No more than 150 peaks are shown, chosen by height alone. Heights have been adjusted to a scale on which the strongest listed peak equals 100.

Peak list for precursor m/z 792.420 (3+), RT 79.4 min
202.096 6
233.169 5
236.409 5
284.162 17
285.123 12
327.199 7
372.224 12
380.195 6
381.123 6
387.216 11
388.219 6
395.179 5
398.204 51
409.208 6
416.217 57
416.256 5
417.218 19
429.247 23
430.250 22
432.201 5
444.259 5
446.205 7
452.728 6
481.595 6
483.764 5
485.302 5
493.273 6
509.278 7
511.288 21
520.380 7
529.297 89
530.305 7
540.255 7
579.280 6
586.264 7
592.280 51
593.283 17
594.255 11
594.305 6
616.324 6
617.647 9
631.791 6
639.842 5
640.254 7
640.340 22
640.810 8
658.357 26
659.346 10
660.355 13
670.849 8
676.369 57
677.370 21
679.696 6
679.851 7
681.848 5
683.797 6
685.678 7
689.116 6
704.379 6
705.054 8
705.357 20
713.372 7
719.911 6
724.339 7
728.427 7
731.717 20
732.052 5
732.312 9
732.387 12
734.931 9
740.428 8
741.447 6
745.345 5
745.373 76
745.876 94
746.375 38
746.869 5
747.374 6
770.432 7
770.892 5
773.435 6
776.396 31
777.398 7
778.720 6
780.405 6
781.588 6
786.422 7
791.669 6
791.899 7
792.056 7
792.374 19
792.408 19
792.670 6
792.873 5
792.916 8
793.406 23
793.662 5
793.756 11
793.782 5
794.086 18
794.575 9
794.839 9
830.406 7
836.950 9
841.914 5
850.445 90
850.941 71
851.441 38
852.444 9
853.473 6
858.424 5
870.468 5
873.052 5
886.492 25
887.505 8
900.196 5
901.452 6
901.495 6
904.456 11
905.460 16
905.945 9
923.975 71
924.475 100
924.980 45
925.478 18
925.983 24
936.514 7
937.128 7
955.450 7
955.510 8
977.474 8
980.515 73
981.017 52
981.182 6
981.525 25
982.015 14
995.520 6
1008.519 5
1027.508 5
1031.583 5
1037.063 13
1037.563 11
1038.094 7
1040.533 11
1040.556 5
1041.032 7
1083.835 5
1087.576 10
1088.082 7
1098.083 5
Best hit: NSTIIFPLPIDM[Oxidation]LQAIM[Dioxidation]GPKQ (fairly confident, 90%)
Share of listed intensity explained: 64% | Bonds covered: 13 of 20 | Precursor neutral mass: 2374.238 Da
Annotated peaks: 372.224 y3, 429.247 y4, 592.280 y5, 705.357 y6, 776.396 y7, 904.456 y8, 452.728 y8^2, 509.278 y9^2, 745.373 y13^2, 850.445 y15^2, 923.975 y16^2, 980.515 y17^2, 1037.063 y18^2, 1087.576 y19^2, 416.217 b4, 529.297 b5, 676.369 b6, 886.492 b8, 380.195 y7-17^2, 631.791 y11-17^2, 713.372 y13-64^2, 841.914 y15-17^2, 285.123 b3-18, 398.204 b4-18, 511.288 b5-18, 658.357 b6-18, 659.346 b6-17, 388.219 a4, 786.422 parent-18^3, 446.205 internal M[Dioxidation]GPK, 417.218 b4+i, 530.305 b5+i, 593.283 y5+i, 677.370 b6+i, 745.876 y13^2+i, 746.375 y13^2+2i, 777.398 y7+i, 850.941 y15^2+i, 851.441 y15^2+2i, 924.475 y16^2+i, 924.980 y16^2+2i, 925.478 y16^2+3i, 981.017 y17^2+i, 981.525 y17^2+2i, 1037.563 y18^2+i, 1088.082 y19^2+i

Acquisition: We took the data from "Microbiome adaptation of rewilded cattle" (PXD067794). organism=Bos taurus. Protease: trypsin. Tandem mass spectra were obtained on timsTOF Pro.